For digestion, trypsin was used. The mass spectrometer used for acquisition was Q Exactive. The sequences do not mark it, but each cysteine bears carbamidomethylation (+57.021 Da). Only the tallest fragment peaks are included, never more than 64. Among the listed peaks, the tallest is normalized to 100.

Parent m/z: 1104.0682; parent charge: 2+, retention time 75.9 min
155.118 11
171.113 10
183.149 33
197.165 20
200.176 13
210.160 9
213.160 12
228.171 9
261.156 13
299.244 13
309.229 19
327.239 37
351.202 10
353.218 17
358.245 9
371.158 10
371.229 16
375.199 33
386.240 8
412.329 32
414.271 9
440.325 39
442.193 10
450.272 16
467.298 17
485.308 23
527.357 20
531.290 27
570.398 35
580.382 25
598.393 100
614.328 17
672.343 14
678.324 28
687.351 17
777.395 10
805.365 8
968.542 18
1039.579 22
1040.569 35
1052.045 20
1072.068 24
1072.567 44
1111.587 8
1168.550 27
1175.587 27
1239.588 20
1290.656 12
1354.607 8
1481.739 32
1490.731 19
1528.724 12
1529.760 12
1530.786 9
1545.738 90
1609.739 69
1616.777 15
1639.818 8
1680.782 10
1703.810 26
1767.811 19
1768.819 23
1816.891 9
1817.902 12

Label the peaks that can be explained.
261.16 -> y2; 375.20 -> y3; 531.29 -> y5; 678.32 -> y6; 777.40 -> y7; 1168.55 -> y10; 1239.59 -> y11; 1354.61 -> y12; 1609.74 -> y15; 805.37 -> y15++; 1680.78 -> y16; 1767.81 -> y17; 228.17 -> b2; 327.24 -> b3; 440.33 -> b4; 527.36 -> b5; 598.39 -> b6; 968.54 -> b10; 1039.58 -> b11; 614.33 -> y6-CH4SO; 1175.59 -> y11-CH4SO; 1545.74 -> y15-CH4SO; 1616.78 -> y16-CH4SO; 1703.81 -> y17-CH4SO; 1816.89 -> y18-CH4SO; 210.16 -> b2-H2O; 309.23 -> b3-H2O; 580.38 -> b6-H2O; 200.18 -> a2; 299.24 -> a3; 412.33 -> a4; 570.40 -> a6; 1072.07 -> prec-CH4SO++; 213.16 -> int VI; 371.16 -> int PSAD; 371.23 -> int VISA; 442.19 -> int PSADA; 1072.57 -> prec-CH4SO++ 13C; 1768.82 -> y17 13C; 1817.90 -> y18-CH4SO 13C

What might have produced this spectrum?
KVVISAPSADAPM[Oxidation]FVM[Oxidation]GVNNK (confidence 0.99)

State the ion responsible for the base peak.
Assignment for m/z 598.393: b6, i.e. the first 6 residues (KVVISA), charge 1+.

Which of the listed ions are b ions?
b2, b3, b4, b5, b6, b10 and b11.

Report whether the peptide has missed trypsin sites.
Missed sites: 1, after K1.

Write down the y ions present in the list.
y2, y3, y5, y6, y7, y10, y11, y12, y15, y16 and y17.